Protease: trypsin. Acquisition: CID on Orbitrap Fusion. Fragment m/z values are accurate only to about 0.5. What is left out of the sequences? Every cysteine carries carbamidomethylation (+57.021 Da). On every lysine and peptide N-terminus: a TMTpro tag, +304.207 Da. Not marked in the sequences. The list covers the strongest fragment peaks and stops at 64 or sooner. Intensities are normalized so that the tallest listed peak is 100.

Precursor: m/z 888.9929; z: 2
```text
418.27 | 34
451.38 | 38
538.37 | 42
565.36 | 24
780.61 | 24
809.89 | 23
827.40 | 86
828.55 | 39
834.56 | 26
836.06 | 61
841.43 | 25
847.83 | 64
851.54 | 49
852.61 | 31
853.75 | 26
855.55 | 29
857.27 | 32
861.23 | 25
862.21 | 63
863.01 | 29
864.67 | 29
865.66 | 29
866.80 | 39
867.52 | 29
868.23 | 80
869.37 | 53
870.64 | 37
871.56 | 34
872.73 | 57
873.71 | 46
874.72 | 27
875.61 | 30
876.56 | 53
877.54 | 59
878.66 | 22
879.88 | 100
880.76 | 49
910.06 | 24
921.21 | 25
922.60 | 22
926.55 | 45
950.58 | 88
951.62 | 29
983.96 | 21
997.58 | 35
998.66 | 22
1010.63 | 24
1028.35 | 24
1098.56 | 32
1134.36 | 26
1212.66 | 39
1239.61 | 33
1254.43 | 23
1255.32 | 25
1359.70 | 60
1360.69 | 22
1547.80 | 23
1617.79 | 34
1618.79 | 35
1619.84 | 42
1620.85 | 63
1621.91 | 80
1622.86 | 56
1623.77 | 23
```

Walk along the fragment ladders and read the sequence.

From precursor m/z 888.9929 and charge 2+, the neutral mass comes to 1775.971 Da.

The y ions, taken from the C-terminus, build up from water plus a proton (19.018):
y1 451.38: +432.36 = K(+304.21)
y2 538.37: +86.99 = S
y4 827.40: +289.03 = a gap that fits C(+57.02) + E (order open)
y5 926.55: +99.15 = V
y6 997.58: +71.03 = A
y7 1098.56: +100.98 = T
y8 1212.66: +114.10 = N
y9 1359.70: +147.04 = F
What remains between the final y ion and the whole peptide (MH+)? 417.28 = L/I with the terminal +304.21

Stepping through the b ions from the N-terminus, beginning from a proton (1.007):
b1 418.27: +417.26 = L/I with the terminal +304.21
b2 565.36: +147.09 = F
b4 780.61: +215.25 = a gap that fits N + T, or Q + S (order open)
b5 851.54: +70.93 = A
b6 950.58: +99.04 = V
b8 1239.61: +289.03 = a gap that fits C(+57.02) + E (order open)
MH+ - H2O - last b ion: 519.36 = a gap that fits K(+304.21) + S (order open)

Combined: LFNTAV(289.03 Da)SK. These steps give only the mass of each gap. Leu and Ile weigh the same, so both are written L.

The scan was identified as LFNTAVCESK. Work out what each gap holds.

C[+57.0215]E accounts for the 289.03 gap (calc. 289.073).
The peptide's calculated mass is 1775.974 Da.

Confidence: confident
Explained peaks: p-H2O++ (879.88), b6+ (950.58), y4+ (827.40), y9+ (1359.70), b5+ (851.54), y5+ (926.55), y2+ (538.37), y8+ (1212.66), y4+ isotope (828.55), y1+ (451.38), y6+ (997.58), b1+ (418.27), b8+ (1239.61), y7+ (1098.56), b5+ isotope (852.61), b6+ isotope (951.62), b5-NH3+ (834.56), b2+ (565.36), b4+ (780.61), a6+ (922.60), y9+ isotope (1360.69), y6+ isotope (998.66)